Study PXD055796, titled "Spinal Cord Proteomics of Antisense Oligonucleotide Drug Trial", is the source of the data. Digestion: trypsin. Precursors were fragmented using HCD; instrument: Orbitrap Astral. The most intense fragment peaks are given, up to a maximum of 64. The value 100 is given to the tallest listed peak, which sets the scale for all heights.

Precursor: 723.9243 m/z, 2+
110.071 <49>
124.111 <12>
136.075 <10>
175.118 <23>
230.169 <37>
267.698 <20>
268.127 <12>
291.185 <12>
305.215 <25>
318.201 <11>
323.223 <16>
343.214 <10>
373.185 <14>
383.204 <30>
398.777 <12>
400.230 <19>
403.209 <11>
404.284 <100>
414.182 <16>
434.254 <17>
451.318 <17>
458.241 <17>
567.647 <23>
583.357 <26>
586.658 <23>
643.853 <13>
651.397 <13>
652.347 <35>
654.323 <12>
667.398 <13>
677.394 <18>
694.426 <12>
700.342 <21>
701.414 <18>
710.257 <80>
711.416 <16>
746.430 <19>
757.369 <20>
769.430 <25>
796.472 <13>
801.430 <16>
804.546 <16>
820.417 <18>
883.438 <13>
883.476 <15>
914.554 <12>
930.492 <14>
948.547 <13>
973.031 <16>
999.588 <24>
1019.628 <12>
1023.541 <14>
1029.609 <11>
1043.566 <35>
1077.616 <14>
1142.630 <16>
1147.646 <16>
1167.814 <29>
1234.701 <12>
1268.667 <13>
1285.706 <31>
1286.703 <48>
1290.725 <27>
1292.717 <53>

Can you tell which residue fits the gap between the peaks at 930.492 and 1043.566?
Delta = 113.074; match: leucine or isoleucine (L/I) (residue mass 113.084).

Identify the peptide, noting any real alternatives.
(tmtpro)-VLC(cam)IASVPGAR (99%)

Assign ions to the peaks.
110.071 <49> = unassigned
124.111 <12> = unassigned
136.075 <10> = unassigned
175.118 <23> = y1
230.169 <37> = unassigned
267.698 <20> = unassigned
268.127 <12> = unassigned
291.185 <12> = unassigned
305.215 <25> = intact tag
318.201 <11> = unassigned
323.223 <16> = unassigned
343.214 <10> = unassigned
373.185 <14> = unassigned
383.204 <30> = y4-NH3
398.777 <12> = unassigned
400.230 <19> = y4
403.209 <11> = unassigned
404.284 <100> = b1
414.182 <16> = unassigned
434.254 <17> = unassigned
451.318 <17> = unassigned
458.241 <17> = unassigned
567.647 <23> = unassigned
583.357 <26> = unassigned
586.658 <23> = unassigned
643.853 <13> = unassigned
651.397 <13> = unassigned
652.347 <35> = unassigned
654.323 <12> = unassigned
667.398 <13> = unassigned
677.394 <18> = b3
694.426 <12> = unassigned
700.342 <21> = unassigned
701.414 <18> = unassigned
710.257 <80> = unassigned
711.416 <16> = unassigned
746.430 <19> = unassigned
757.369 <20> = unassigned
769.430 <25> = unassigned
796.472 <13> = unassigned
801.430 <16> = unassigned
804.546 <16> = unassigned
820.417 <18> = unassigned
883.438 <13> = unassigned
883.476 <15> = unassigned
914.554 <12> = unassigned
930.492 <14> = y9
948.547 <13> = b6
973.031 <16> = unassigned
999.588 <24> = unassigned
1019.628 <12> = unassigned
1023.541 <14> = unassigned
1029.609 <11> = b7-H2O
1043.566 <35> = y10
1077.616 <14> = unassigned
1142.630 <16> = unassigned
1147.646 <16> = unassigned
1167.814 <29> = unassigned
1234.701 <12> = unassigned
1268.667 <13> = unassigned
1285.706 <31> = unassigned
1286.703 <48> = unassigned
1290.725 <27> = unassigned
1292.717 <53> = unassigned

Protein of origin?
C-Jun-amino-terminal kinase-interacting protein 4 (SPAG9, O60271), residues 792 to 802.

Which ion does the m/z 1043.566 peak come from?
At m/z 1043.566: y10, corresponding to the last 10 residues (LCIASVPGAR), charge 1+.